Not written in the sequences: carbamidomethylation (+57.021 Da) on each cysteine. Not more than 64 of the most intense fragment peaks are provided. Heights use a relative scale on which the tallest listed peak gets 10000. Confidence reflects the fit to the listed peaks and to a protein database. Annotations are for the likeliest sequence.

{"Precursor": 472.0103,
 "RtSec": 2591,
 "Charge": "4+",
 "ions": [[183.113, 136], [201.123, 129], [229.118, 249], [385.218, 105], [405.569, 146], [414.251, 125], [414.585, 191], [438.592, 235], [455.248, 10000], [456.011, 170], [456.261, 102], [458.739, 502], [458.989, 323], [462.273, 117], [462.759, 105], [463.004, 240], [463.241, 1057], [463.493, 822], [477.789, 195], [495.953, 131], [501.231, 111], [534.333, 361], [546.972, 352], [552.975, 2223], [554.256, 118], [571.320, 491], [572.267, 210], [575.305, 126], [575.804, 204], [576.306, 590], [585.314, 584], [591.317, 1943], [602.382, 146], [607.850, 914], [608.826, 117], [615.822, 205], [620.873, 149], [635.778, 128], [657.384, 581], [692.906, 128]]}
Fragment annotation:
385.218  y3 +THK
571.320  y5 +SV
477.789  y9²⁺
534.333  y10²⁺ +L
607.850  y11²⁺ +M(+15.99)
405.569  y11³⁺
657.384  y12²⁺ +V
438.592  y12³⁺
692.906  y13²⁺ +A
462.273  y13³⁺
495.953  y14³⁺ +T
552.975  y16³⁺ +GN
591.317  y17³⁺ +D
229.118  b2 +LD
501.231  b5 +GNT
572.267  b6 +A
554.256  b6-H2O
201.123  a2
456.011  p-CH4SO⁴⁺
456.261  p-CH4SO⁴⁺ 13C
Best candidate: LDGNTAVM(+15.99)LGKVVSVTHK
Assignment confidence: almost certain, 99%
Other contenders: nothing close
PTMs: oxidation on M8 | Precursor mass error: -0.9 ppm | Bonds covered: 10 of 17 | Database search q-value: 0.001 | Measured neutral mass: 1884.012 Da

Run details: Sample: Chlamydomonas reinhardtii. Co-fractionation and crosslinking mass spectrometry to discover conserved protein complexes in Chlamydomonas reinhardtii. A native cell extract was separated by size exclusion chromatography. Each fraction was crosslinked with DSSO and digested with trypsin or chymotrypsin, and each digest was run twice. Recorded for this sample: run type: fraction series; strain: UTEX 90; material: whole-cell native extract; treatment: DSSO crosslinking (0.5 mM, 1 hour); extract: size exclusion chromatography fraction of native extract; fraction: SEC fraction 15. Protein cleavage by chymotrypsin. Run on Orbitrap Fusion Lumos, fragmented with CID.